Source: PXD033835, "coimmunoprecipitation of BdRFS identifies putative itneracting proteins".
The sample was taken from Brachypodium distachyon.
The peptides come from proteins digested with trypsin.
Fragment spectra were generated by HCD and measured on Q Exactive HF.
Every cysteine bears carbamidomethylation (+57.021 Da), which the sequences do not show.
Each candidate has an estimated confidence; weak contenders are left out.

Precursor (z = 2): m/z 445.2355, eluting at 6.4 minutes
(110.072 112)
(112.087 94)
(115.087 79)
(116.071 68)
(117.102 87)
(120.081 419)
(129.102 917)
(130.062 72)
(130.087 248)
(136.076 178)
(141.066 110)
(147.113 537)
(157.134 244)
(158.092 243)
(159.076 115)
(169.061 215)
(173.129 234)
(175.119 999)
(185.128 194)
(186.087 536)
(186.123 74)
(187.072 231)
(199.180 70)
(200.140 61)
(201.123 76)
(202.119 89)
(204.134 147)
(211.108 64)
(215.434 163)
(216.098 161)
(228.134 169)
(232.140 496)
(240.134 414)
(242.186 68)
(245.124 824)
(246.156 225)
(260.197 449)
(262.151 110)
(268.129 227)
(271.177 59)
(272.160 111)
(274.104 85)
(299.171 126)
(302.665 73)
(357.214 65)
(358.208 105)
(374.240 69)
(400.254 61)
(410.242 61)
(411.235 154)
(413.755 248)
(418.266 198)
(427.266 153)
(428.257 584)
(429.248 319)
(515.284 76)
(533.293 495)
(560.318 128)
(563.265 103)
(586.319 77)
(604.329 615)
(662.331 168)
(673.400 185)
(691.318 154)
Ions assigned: 147.113 [y1], 260.197 [y2], 418.266 [y4], 533.293 [y5], 604.329 [y6], 302.665 [y6++], 187.072 [b2], 129.102 [y1-H2O], 130.087 [y1-NH3], 242.186 [y2-H2O], 400.254 [y4-H2O], 201.123 [y4-NH3++], 515.284 [y5-H2O], 586.319 [y6-H2O], 169.061 [b2-H2O], 268.129 [b3-H2O], 159.076 [a2], 228.134 [int. GVA], 272.160 [int. GTL], 274.104 [int. N(deam)GT]
Possible sequences:
1) EGVAN(deam)GTLK: secure
Modifications: deamidation on N5
Molecular formula: C37H64N10O15
Error: +1.3 ppm
Explained intensity: 35%
Cleavages seen: 6 of 8
Residues whose order the peaks leave open: E1-G2, G6-T7